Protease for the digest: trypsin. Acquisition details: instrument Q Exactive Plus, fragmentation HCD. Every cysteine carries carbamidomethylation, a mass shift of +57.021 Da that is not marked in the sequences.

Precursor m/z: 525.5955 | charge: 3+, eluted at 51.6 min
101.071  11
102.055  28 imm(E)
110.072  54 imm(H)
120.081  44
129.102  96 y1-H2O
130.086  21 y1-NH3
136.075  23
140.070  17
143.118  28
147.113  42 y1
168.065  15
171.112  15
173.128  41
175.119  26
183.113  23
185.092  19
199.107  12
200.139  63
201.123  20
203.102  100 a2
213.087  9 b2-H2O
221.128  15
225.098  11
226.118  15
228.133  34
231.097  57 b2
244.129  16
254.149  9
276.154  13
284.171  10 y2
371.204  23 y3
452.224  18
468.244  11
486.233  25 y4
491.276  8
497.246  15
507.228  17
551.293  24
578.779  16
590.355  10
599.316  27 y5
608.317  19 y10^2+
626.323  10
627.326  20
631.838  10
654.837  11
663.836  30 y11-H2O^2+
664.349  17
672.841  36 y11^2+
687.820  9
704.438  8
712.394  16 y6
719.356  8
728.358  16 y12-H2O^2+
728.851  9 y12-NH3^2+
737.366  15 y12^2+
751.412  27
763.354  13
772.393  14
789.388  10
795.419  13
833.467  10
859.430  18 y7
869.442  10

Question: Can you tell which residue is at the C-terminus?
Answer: Lysine [K].

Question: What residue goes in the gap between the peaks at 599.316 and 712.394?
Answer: The spacing comes out at 113.078. That corresponds to leucine or isoleucine (L/I), residue mass 113.084.

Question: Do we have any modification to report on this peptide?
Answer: Yes, the peptide bears oxidation on M7.

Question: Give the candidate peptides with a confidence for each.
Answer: TEEDKIM[+15.9949]LLDSHK
Certainty: 99%